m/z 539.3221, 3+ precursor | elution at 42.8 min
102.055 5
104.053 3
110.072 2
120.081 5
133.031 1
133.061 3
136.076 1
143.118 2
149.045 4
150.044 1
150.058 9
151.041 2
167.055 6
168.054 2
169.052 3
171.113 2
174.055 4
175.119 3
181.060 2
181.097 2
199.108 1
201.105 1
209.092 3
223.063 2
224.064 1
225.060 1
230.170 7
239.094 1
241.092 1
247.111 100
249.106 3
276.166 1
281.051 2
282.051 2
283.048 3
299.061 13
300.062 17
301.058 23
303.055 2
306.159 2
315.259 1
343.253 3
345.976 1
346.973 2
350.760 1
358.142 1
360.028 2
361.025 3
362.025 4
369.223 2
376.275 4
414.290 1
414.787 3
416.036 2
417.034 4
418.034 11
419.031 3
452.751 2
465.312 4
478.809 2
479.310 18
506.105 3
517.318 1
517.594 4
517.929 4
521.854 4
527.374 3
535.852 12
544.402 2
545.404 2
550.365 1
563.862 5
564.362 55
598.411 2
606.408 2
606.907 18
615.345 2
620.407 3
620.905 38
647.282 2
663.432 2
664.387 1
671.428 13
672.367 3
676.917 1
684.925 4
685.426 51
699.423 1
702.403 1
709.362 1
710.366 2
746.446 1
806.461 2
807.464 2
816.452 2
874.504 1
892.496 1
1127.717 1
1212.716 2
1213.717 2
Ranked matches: {"(tmt)-LK(tmt)QEIGLEPM": "almost certain, 99%"}
Theoretical neutral mass: 1614.9421 Da | Precursor error: +1.5 ppm | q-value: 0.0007 | From protein: Methylenetetrahydrofolate reductase (metF, A0A6P1ZMM6) | Residues: 66-75 | Residues the ladder does not order: none
Assignments:
  247.111 y2
  564.362 b6++
  685.426 b8++
  620.905 b7++
  479.310 b4++
  535.852 b5++
  150.058 y1
  230.170 intact tag
  102.055 Imm-E
  343.253 b1
  104.053 Imm-M
  414.787 b3++
  171.113 internal IG
  143.118 internal IG-CO
  350.760 b2++
  315.259 a1
  1127.717 b6
  358.142 y3-H2O
  676.917 b8-NH3++

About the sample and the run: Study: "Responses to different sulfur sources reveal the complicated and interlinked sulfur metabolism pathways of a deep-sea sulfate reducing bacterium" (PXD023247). Organism: Oceanidesulfovibrio marinus. Experimental condition: run type: fraction series; strain: CS1; material: cells. Proteolysis was carried out with trypsin. How were the spectra acquired? On Q Exactive Plus, using HCD.